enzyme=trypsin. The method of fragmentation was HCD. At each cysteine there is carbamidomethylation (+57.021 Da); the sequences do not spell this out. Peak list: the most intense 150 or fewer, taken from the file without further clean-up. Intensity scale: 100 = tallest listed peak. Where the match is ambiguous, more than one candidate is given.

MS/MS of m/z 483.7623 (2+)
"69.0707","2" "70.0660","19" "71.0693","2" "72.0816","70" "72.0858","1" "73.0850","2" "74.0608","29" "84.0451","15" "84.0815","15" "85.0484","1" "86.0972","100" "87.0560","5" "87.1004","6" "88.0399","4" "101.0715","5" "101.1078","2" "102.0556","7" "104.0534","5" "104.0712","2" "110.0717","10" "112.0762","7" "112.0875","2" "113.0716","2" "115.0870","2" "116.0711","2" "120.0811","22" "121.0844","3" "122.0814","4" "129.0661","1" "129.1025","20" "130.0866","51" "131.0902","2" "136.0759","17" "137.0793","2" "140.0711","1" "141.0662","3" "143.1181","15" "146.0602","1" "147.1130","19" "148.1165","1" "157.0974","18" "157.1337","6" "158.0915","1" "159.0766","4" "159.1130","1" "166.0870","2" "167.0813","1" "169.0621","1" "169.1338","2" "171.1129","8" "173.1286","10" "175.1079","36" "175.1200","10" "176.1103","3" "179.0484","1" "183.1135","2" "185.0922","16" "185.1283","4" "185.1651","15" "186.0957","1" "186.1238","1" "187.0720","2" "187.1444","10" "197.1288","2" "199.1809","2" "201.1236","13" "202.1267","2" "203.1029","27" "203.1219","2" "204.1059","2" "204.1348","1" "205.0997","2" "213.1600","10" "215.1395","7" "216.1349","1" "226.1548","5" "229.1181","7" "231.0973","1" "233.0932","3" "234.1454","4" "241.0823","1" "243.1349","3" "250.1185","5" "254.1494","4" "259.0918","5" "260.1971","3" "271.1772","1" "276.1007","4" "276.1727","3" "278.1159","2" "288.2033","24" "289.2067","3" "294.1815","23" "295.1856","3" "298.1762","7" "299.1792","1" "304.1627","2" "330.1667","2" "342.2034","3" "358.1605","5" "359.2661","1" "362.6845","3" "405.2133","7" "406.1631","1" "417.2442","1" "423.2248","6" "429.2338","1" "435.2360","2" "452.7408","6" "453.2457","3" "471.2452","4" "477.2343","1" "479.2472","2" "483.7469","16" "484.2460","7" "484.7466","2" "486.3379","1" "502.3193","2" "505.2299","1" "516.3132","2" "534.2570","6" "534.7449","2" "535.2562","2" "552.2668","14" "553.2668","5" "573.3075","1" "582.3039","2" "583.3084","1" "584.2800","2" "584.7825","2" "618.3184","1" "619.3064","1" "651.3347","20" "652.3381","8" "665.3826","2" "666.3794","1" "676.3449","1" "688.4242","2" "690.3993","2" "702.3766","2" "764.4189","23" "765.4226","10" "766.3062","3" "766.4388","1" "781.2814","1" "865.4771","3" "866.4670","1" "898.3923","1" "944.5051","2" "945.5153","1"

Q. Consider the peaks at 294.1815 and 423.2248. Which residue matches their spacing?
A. It works out to 129.0433, which fits glutamate (E) (residue mass 129.0426).

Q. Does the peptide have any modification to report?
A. No, none to report.

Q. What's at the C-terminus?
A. Lysine, symbol K.

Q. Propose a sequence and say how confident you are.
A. TTLVEEFK (prob. 0.99)

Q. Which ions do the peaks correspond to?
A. 72.0816 = V immonium, 73.0850 = V immonium iso1, 74.0608 = a1, 84.0451 = E-H2O immonium, 84.0815 = K-NH3 immonium, 85.0484 = E-H2O immonium iso1, 86.0972 = L/I immonium, 87.1004 = L/I immonium iso1, 101.1078 = K immonium, 102.0556 = E immonium, 120.0811 = F immonium, 121.0844 = F immonium iso1, 129.1025 = y1-H2O, 130.0866 = y1-NH3, 131.0902 = y1-NH3 iso1, 147.1130 = y1, 148.1165 = y1 iso1, 175.1079 = a2, 176.1103 = a2 iso1, 185.0922 = b2-H2O, 185.1651 = int. LV-CO, 186.0957 = b2-H2O iso1, 187.1444 = int. TL-CO, 197.1288 = int. TL-H2O, 201.1236 = int. VE-CO, 202.1267 = int. VE-CO iso1, 203.1029 = b2, 204.1059 = b2 iso1, 213.1600 = int. LV, 215.1395 = int. TL, 229.1181 = int. VE, 231.0973 = int. EE-CO, 241.0823 = int. EE-H2O, 259.0918 = int. EE, 276.1727 = y2-H2O, 294.1815 = y2, 295.1856 = y2 iso1, 298.1762 = b3-H2O, 299.1792 = b3-H2O iso1, 342.2034 = int. LVE, 358.1605 = int. VEE, 405.2133 = y3-H2O, 406.1631 = int. EEF, 423.2248 = y3, 471.2452 = int. LVEE, 505.2299 = int. VEEF, 534.2570 = y4-H2O, 535.2562 = y4-H2O iso1, 552.2668 = y4, 553.2668 = y4 iso1, 651.3347 = y5, 652.3381 = y5 iso1, 764.4189 = y6, 765.4226 = y6 iso1

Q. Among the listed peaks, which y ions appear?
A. y1, y2, y3, y4, y5 and y6.

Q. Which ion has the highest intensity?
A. The peak at m/z 86.0972 comes from L/I immonium, that is, the immonium ion of leucine or isoleucine.